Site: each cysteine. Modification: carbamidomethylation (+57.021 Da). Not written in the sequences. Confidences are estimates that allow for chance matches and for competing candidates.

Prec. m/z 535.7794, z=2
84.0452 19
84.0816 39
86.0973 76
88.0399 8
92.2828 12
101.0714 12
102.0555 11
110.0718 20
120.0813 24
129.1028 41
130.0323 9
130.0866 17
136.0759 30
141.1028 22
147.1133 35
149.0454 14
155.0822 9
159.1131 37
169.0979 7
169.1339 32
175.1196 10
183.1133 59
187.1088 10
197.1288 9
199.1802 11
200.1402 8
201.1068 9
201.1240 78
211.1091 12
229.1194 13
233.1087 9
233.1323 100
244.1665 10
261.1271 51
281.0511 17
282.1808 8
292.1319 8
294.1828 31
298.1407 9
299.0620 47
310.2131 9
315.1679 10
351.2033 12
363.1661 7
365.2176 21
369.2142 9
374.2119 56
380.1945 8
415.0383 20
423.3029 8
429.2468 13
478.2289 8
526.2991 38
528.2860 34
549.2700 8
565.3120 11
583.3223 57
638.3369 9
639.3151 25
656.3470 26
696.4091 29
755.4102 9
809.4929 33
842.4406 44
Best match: EVSVQYAFK (99%)
Intensity explained: 37%
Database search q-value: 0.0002
From protein: RRM domain-containing protein (FUG_LOCUS421430, A0A2H3HU05)
Organism: Gibberella zeae
Residues the ladder does not order: E1-V2
Fragment assignments:
imm E-H2O: 84.0452
imm K-NH3: 84.0816
imm Q: 101.0714
a1: 102.0555
imm F: 120.0813
y1-H2O: 129.1028
y1-NH3: 130.0866
imm Y: 136.0759
y1: 147.1133
a2: 201.1240
b2-H2O: 211.1091
b2: 229.1194
y2: 294.1828
b3-H2O: 298.1407
internal SVQ: 315.1679
internal QYA: 363.1661
y3: 365.2176
internal SVQY: 478.2289
y4: 528.2860
y5-NH3: 639.3151
y5: 656.3470
y6: 755.4102
y7: 842.4406
Further peaks fit a co-eluting peptide: M(ox)ILIGPPGAGK [z=2] - b2 261.1271, b3 374.2119, y5 429.2468, y6 526.2991, y7 583.3223, y8 696.4091, y9 809.4929

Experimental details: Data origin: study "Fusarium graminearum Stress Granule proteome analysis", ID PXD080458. The specimen is from Fusarium graminearum. Digest: trypsin. For these measurements the instrument was Q Exactive.